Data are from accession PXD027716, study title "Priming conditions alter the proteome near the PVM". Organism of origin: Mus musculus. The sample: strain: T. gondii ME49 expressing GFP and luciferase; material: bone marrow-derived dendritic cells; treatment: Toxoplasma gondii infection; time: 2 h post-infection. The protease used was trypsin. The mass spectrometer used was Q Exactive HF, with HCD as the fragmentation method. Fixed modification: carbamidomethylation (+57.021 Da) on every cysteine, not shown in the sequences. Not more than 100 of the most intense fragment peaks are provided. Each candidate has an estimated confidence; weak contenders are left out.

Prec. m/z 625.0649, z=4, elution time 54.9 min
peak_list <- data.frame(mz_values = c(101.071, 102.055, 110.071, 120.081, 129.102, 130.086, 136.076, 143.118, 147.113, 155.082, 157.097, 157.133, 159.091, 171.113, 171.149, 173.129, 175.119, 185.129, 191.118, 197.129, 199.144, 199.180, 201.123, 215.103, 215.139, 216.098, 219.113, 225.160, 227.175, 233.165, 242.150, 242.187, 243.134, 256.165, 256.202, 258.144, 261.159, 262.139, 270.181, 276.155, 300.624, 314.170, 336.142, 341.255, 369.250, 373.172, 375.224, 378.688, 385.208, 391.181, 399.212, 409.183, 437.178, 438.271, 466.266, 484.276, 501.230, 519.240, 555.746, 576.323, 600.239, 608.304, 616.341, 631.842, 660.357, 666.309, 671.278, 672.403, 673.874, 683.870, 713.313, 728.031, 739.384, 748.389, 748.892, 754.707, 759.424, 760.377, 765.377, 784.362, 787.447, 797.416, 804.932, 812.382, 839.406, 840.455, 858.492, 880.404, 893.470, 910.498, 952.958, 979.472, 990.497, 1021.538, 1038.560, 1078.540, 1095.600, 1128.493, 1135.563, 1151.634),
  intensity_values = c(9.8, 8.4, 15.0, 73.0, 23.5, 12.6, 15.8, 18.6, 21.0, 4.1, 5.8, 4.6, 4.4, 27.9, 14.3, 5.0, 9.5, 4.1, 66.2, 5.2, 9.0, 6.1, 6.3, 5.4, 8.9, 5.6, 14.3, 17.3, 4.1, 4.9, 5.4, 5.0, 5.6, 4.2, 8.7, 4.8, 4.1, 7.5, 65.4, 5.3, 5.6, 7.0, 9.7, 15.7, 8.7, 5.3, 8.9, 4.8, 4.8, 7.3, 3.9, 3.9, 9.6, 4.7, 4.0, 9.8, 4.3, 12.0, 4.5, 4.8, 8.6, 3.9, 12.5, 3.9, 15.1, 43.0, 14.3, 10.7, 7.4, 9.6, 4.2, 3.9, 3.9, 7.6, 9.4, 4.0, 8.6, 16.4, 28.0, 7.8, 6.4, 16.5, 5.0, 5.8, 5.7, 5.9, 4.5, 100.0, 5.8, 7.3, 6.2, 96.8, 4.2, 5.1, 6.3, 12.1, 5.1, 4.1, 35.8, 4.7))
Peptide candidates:
* AFPSDHYAIESQIQLHGLDVEK (confidence 0.99)
Modified residues: none; Elemental formula: C112H169N29O36; Calculated monoisotopic mass: 2496.2285 Da; Mass error: +0.8 ppm; Intensity explained: 37%; Protein match: Kynureninase (Kynu, Q9CXF0); Organism: Mus musculus; Neutral mass: 2496.230 Da
Labelled peaks: 101.071 (immonium Q), 102.055 (immonium E), 110.071 (immonium H), 120.081 (immonium F), 129.102 (y1-H2O), 130.086 (y1-NH3), 136.076 (immonium Y), 147.113 (y1), 191.118 (a2), 219.113 (b2), 258.144 (y2-H2O), 276.155 (y2), 314.170 (int AIE), 375.224 (y3), 385.208 (int GLDV), 399.212 (y7++), 437.178 (int PSDH), 576.323 (y10++), 600.239 (int PSDHY), 631.842 (y11-NH3++), 660.357 (y6), 671.278 (int PSDHYA), 683.870 (y12++), 728.031 (y19+++), 739.384 (y13-H2O++), 748.389 (y13++), 748.892 (y13++ isotope), 760.377 (y20+++), 797.416 (y7), 804.932 (y14++), 840.455 (y15++), 893.470 (y8-NH3), 910.498 (y8), 1021.538 (y9-NH3), 1038.560 (y9), 1151.634 (y10)
Likely interfering peptide: LGVVDVFQEDK (2+, m/z 624.83): 171.113 (b2), 262.139 (y2), 270.181 (b3), 369.250 (b4), 391.181 (y3), 484.276 (b5), 519.240 (y4), 666.309 (y5), 765.377 (y6), 880.404 (y7), 979.472 (y8), 1078.540 (y9), 1135.563 (y10)